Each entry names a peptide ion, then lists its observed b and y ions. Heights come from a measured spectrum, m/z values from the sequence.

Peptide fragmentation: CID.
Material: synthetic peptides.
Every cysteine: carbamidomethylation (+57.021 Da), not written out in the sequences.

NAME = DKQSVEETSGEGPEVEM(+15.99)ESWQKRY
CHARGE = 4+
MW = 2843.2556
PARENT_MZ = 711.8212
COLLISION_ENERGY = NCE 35
- 230.114 | 0.3 b4^2+
- 233.642 | 0.1 y3^2+
- 244.129 | 2.6 b2
- 289.821 | 0.1 y6^3+
- 338.182 | 1.6 y2
- 344.169 | 1.3 b6^2+
- 372.188 | 3.5 b3
- 381.847 | 1.4 y8^3+
- 390.711 | 1.3 y5^2+
- 408.690 | 4.1 b7^2+
- 434.227 | 1.4 y6^2+
- 459.214 | 7.2 b8^2+
- 459.220 | 7.2 b4
- 466.277 | 1.7 y3
- 500.898 | 1.6 y11^3+
- 502.730 | 4.1 b9^2+
- 531.241 | 9.6 b10^2+
- 533.249 | 17.1 y12^3+
- 552.256 | 17.4 y13^3+
- 558.288 | 12.9 b5
- 572.266 | 4.8 y8^2+
- 594.336 | 3.3 y4
- 595.270 | 13.3 y14^3+
- 595.762 | 13.3 b11^2+
- 614.277 | 13.2 y15^3+
- 624.273 | 21.0 b12^2+
- 636.788 | 7.9 y9^2+
- 672.799 | 6.1 b13^2+
- 686.322 | 6.9 y10^2+
- 687.331 | 15.3 b6
- 719.985 | 1.4 y18^3+
- 737.321 | 3.7 b14^2+
- 780.415 | 1.4 y5
- 786.855 | 1.1 b15^2+
- 799.369 | 67.9 y12^2+
- 816.373 | 8.3 b7
- 827.880 | 93.3 y13^2+
- 836.367 | 0.9 b22^3+
- 851.376 | 3.4 b16^2+
- 867.447 | 5.4 y6
- 867.719 | 5.4 y22^3+
- 888.401 | 2.8 b23^3+
- 892.401 | 32.9 y14^2+
- 910.417 | 2.2 y23^3+
- 917.421 | 8.5 b8
- 920.912 | 100.0 y15^2+
- 964.428 | 50.8 y16^2+
- 989.415 | 1.9 b18^2+
- 996.490 | 1.4 y7
- 1004.453 | 3.5 b9
- 1014.952 | 14.7 y17^2+
- 1061.475 | 2.3 b10
- 1079.473 | 3.8 y18^2+
- 1143.525 | 0.8 y8
- 1143.995 | 0.8 y19^2+
- 1190.000 | 0.1 b21^2+
- 1190.517 | 2.9 b11
- 1193.529 | 0.6 y20^2+
- 1247.539 | 1.7 b12
- 1272.568 | 0.1 y9
- 1332.098 | 0.1 b23^2+
- 1365.122 | 0.1 y23^2+

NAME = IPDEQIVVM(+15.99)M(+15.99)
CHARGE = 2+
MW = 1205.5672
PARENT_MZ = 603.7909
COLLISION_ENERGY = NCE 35
- 166.053 | 0.2 y1
- 211.144 | 0.4 b2
- 313.089 | 72.8 y2
- 326.171 | 1.2 b3
- 412.157 | 90.5 y3
- 455.214 | 4.1 b4
- 511.225 | 50.0 y4
- 583.272 | 10.4 b5
- 624.310 | 8.2 y5
- 696.356 | 54.0 b6
- 752.368 | 1.2 y6
- 795.425 | 97.7 b7
- 881.411 | 0.3 y7
- 894.493 | 100.0 b8
- 996.438 | 0.2 y8
- 1041.529 | 31.7 b9
- 1093.490 | 0.2 y9

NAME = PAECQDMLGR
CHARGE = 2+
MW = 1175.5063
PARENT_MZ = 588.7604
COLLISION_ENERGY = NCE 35
- 169.097 | 8.0 b2
- 175.119 | 19.2 y1
- 232.140 | 52.7 y2
- 296.150 | 5.6 y5^2+
- 298.140 | 32.7 b3
- 345.224 | 35.5 y3
- 360.179 | 7.0 y6^2+
- 440.194 | 19.9 y7^2+
- 458.170 | 31.2 b4
- 476.265 | 87.5 y4
- 504.716 | 22.4 y8^2+
- 540.234 | 29.7 y9^2+
- 591.292 | 2.7 y5
- 701.256 | 40.3 b6
- 719.350 | 44.9 y6
- 832.296 | 10.9 b7
- 879.381 | 87.7 y7
- 945.380 | 38.6 b8
- 1002.402 | 19.0 b9
- 1008.424 | 100.0 y8
- 1079.461 | 38.9 y9

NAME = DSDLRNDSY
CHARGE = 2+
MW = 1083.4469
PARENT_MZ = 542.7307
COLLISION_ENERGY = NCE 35
- 182.081 | 39.6 y1
- 203.066 | 5.2 b2
- 269.113 | 24.3 y2
- 294.143 | 0.5 b5^2+
- 318.093 | 24.6 b3
- 351.164 | 1.7 b6^2+
- 384.140 | 3.1 y3
- 384.188 | 3.1 y6^2+
- 408.678 | 3.1 b7^2+
- 431.177 | 13.1 b4
- 441.701 | 6.0 y7^2+
- 452.194 | 66.7 b8^2+
- 485.217 | 11.4 y8^2+
- 498.183 | 13.1 y4
- 587.278 | 19.5 b5
- 654.284 | 41.4 y5
- 701.321 | 11.3 b6
- 767.368 | 47.2 y6
- 816.348 | 30.7 b7
- 882.395 | 14.9 y7
- 903.380 | 100.0 b8

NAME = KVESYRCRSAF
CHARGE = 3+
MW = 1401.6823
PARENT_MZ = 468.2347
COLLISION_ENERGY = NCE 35
- 166.086 | 60.2 y1
- 179.110 | 0.2 b3^2+
- 222.626 | 0.7 b4^2+
- 228.171 | 27.7 b2
- 237.123 | 15.8 y2
- 240.632 | 1.1 y4^2+
- 304.158 | 1.2 b5^2+
- 320.647 | 4.2 y5^2+
- 324.155 | 6.0 y3
- 357.213 | 22.5 b3
- 382.208 | 15.7 b6^2+
- 398.698 | 24.7 y6^2+
- 444.245 | 9.6 b4
- 480.229 | 96.0 y7^2+
- 480.257 | 96.0 y4
- 540.274 | 17.9 b8^2+
- 583.790 | 9.5 b9^2+
- 607.309 | 5.1 b5
- 619.309 | 56.4 b10^2+
- 640.287 | 100.0 y5
- 796.388 | 0.6 y6
- 923.440 | 1.2 b7
- 959.452 | 0.4 y7
- 1046.484 | 0.3 y8
- 1079.542 | 0.4 b8

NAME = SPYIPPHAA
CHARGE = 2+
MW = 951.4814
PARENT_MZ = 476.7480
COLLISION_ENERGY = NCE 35
- 161.092 | 0.8 y2
- 185.092 | 2.8 b2
- 198.106 | 0.1 y4^2+
- 246.632 | 2.4 y5^2+
- 298.151 | 3.5 y3
- 303.174 | 0.2 y6^2+
- 348.155 | 21.1 b3
- 384.706 | 6.7 y7^2+
- 395.204 | 1.8 y4
- 396.706 | 9.1 b7^2+
- 432.224 | 26.0 b8^2+
- 433.232 | 31.1 y8^2+
- 461.239 | 43.6 b4
- 492.257 | 100.0 y5
- 558.292 | 1.2 b5
- 605.341 | 9.7 y6
- 655.345 | 0.8 b6
- 768.404 | 8.4 y7
- 792.404 | 2.2 b7
- 863.441 | 0.6 b8
- 865.457 | 0.2 y8

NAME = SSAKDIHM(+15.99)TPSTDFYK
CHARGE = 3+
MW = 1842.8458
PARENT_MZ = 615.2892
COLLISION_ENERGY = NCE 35
- 175.071 | 0.6 b2
- 229.126 | 0.5 y3^2+
- 245.119 | 0.7 b5^2+
- 246.108 | 1.2 b3
- 310.176 | 2.5 y2
- 337.163 | 0.4 y5^2+
- 370.190 | 18.2 b7^2+
- 374.203 | 4.8 b4
- 429.206 | 8.9 y7^2+
- 443.708 | 18.1 b8^2+
- 457.245 | 15.8 y3
- 479.729 | 3.3 y8^2+
- 489.230 | 57.0 b5
- 494.232 | 31.0 b9^2+
- 553.247 | 5.2 y9^2+
- 572.271 | 3.6 y4
- 586.274 | 6.6 b11^2+
- 602.314 | 6.1 b6
- 621.777 | 3.8 y10^2+
- 673.319 | 2.6 y5
- 678.319 | 100.0 y11^2+
- 694.312 | 20.6 b13^2+
- 735.832 | 8.8 y12^2+
- 739.373 | 17.7 b7
- 760.351 | 4.6 y6
- 767.846 | 9.7 b14^2+
- 799.880 | 8.3 y13^2+
- 835.398 | 15.4 y14^2+
- 849.377 | 10.6 b15^2+
- 857.404 | 45.1 y7
- 878.914 | 0.7 y15^2+
- 886.409 | 0.7 b8
- 958.452 | 15.7 y8
- 987.456 | 2.0 b9
- 1084.509 | 0.9 b10
- 1105.487 | 10.2 y9
- 1171.541 | 0.2 b11
- 1387.616 | 0.2 b13

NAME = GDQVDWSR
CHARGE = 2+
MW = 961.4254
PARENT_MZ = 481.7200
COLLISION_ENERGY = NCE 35
- 173.056 | 4.0 b2
- 175.119 | 3.9 y1
- 262.151 | 20.4 y2
- 282.132 | 0.3 y4^2+
- 301.114 | 25.7 b3
- 395.696 | 45.8 y6^2+
- 400.183 | 38.3 b4
- 448.230 | 25.5 y3
- 453.209 | 4.7 y7^2+
- 515.210 | 13.0 b5
- 563.257 | 100.0 y4
- 662.326 | 47.7 y5
- 701.289 | 12.4 b6
- 788.321 | 4.1 b7
- 790.384 | 5.1 y6
- 905.411 | 0.1 y7